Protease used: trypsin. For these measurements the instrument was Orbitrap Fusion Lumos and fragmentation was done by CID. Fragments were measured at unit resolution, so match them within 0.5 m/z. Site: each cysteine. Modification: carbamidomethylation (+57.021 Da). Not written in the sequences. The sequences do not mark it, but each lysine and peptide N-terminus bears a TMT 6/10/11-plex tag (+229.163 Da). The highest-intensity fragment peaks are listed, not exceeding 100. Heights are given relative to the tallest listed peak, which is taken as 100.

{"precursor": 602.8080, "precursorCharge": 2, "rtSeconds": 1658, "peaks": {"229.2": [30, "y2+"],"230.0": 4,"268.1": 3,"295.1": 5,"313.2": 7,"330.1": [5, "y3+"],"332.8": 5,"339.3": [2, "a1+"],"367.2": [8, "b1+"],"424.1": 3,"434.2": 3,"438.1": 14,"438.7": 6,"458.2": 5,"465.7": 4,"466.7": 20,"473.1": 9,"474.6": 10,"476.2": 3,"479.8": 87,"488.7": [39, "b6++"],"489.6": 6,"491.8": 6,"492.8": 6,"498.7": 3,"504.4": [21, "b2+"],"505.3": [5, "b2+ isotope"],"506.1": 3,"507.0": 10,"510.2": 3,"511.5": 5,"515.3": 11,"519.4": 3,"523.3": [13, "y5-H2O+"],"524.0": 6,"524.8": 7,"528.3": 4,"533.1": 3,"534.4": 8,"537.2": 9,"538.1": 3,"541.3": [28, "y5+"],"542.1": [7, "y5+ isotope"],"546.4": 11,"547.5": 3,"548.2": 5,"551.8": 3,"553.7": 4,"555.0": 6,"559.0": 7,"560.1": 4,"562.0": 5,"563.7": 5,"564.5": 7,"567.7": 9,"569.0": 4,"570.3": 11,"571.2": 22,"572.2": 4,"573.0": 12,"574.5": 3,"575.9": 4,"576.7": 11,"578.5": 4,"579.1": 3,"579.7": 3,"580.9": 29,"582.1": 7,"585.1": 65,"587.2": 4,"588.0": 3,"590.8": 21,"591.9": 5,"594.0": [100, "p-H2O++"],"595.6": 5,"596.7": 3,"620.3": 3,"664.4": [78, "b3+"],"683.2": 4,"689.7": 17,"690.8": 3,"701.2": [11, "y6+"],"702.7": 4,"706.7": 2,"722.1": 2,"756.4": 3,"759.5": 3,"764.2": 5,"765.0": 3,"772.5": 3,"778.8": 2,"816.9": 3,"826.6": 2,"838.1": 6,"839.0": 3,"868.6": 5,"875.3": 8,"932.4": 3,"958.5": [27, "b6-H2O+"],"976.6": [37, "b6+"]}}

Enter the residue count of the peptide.
It contains 8 residues.

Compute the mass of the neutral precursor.
1203.601 Da [(m/z − 1.00728) × 2].

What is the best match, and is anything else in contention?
{"HHCPNTPI": "98%"}

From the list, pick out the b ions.
b1, b2, b3 and b6.

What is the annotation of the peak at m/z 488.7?
The peak at m/z 488.7 is b6++: the first 6 residues (HHCPNT), charge 2+.

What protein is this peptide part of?
Ras-related C3 botulinum toxin substrate 1 (RAC1, P63000), residues 103 to 110.